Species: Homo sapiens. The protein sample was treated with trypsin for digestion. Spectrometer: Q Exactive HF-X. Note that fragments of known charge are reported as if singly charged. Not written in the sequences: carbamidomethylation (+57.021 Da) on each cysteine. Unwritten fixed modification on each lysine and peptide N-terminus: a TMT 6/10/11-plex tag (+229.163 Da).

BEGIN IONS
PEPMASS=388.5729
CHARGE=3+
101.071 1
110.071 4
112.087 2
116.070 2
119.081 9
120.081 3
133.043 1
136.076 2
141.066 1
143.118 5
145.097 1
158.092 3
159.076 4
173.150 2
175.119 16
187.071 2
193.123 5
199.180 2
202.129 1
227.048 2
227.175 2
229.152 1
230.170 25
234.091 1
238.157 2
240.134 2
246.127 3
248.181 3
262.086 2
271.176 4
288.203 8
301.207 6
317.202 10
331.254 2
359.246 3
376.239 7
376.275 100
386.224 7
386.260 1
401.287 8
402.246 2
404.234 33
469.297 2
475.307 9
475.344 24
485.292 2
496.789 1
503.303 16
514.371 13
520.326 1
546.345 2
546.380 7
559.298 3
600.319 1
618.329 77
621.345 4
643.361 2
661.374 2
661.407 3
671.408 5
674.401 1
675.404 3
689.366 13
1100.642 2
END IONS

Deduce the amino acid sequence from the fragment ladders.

The precursor appears at m/z 388.5729 with charge 3+; its neutral mass is 1162.697 Da.

y series | from C-terminus | start H2O + H+ (19.018):
y1 376.275: +357.257 = K(+229.16)
y2 475.344: +99.069 = V
y3 546.380: +71.036 = A
y4 661.407: +115.027 = D
From the last y ion to the intact peptide (MH+): 502.30 = perhaps C(+57.02) + L/I, after taking off the terminal +229.16 (order unknown)

b ions: N-terminus first, starting mass one proton (1.007):
b1 317.202: +316.195 = S with the terminal +229.16
b2 404.234: +87.032 = S
b3 503.303: +99.069 = V
b4 618.329: +115.026 = D
b5 689.366: +71.037 = A
Interval from the last b ion to the full peptide (MH+ less H2O): 456.33 = perhaps K(+229.16) + V (order unknown)

The peptide in the match is SSVDAVK, at 1162.696 Da by calculation.

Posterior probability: 98%
Ions assigned:
ion	m/z
y1	376.275
y2	475.344
y3	546.380
y4	661.407
b1	317.202
b2	404.234
b3	503.303
b4	618.329
b5	689.366
y1-NH3	359.246
b2-H2O	386.224
b3-H2O	485.292
b4-H2O	600.319
a2	376.239
a3	475.307
a5	661.374
DA-CO internal	159.076
DA internal	187.071
intact tag	230.170